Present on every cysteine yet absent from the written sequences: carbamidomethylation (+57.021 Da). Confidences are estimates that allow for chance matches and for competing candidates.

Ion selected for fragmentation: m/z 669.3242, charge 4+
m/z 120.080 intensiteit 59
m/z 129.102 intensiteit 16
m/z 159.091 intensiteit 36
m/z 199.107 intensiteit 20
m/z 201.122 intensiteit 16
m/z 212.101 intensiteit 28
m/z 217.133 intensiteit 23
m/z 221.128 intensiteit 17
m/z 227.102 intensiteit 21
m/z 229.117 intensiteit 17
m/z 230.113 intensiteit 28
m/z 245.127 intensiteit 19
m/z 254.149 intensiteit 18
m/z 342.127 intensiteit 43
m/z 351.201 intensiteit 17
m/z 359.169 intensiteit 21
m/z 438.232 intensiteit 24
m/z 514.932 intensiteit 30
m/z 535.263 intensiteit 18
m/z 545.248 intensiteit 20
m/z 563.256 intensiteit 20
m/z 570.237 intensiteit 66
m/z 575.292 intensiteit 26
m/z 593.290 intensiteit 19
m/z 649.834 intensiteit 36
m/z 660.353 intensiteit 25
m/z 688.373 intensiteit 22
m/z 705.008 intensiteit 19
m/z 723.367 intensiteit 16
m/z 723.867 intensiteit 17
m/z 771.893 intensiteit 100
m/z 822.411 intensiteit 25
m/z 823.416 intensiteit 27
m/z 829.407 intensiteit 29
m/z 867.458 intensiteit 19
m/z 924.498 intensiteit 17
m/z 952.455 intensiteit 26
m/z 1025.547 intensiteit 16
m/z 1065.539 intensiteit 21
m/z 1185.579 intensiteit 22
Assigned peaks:
120.08	imm(F)
129.10	y1-18
159.09	imm(W)
199.11	int PE-28
201.12	int DI-28
212.10	b3-18
217.13	int PF-28
227.10	int PE
229.12	int DI
230.11	b3
245.13	int PF
342.13	int PED
351.20	y3
359.17	b4-18
438.23	y4
514.93	y13^3
535.26	a5
545.25	b5-18
563.26	b5
570.24	int PEDID
575.29	y5
593.29	y10^2
649.83	y11^2
688.37	y6
723.37	y12^2
723.87	y12^2+i
771.89	y13^2
829.41	y14^2
924.50	y8
1025.55	y9
1185.58	y10
Matches:
1. GATFWPEDIDPFLCTHVIHSFGK - 0.99
Modified residues: only the fixed ones | Chemical formula: C125H176N30O34S | Share of listed intensity explained: 81% | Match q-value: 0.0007 | From protein: Acidic mammalian chitinase-like (LOC116305530, A0A6P8IZG9) | Neutral mass: 2673.268 Da

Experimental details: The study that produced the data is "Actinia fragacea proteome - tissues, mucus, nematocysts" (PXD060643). The origin of the sample is Actinia fragacea. The digest was prepared with trypsin. The measurements used Q Exactive HF as the mass spectrometer and HCD for fragmentation.